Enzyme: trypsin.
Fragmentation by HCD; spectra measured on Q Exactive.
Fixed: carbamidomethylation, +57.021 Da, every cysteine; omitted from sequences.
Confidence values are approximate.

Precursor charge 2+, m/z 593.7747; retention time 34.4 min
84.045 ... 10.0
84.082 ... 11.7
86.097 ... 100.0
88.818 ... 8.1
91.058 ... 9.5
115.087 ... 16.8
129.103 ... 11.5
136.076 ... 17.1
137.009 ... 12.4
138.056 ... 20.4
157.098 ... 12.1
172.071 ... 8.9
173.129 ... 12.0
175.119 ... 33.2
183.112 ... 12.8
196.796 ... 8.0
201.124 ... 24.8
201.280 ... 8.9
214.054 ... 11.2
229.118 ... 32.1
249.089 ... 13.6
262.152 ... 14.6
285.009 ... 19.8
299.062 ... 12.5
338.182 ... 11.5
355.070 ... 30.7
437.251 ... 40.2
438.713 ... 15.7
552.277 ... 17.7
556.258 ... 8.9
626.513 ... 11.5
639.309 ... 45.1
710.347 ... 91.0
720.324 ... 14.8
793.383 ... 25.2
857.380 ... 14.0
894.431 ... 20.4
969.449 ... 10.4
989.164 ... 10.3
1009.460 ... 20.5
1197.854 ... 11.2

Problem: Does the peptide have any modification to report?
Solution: Yes. To report: oxidation on M4.

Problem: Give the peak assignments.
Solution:
mz,ion
175.119,y1 +R
338.182,y2 +Y
437.251,y3 +V
552.277,y4 +D
639.309,y5 +S
710.347,y6 +A
857.380,y7 +M[+15.9949]
229.118,b2 +LD
793.383,y7-CH4SO
894.431,y8-CH4SO
1009.460,y9-CH4SO
201.124,a2
249.089,int(TM[+15.9949])
86.097,L/I immonium
136.076,Y immonium

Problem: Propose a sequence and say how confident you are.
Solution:
1. LDTM[+15.9949]ASDVYR (99%)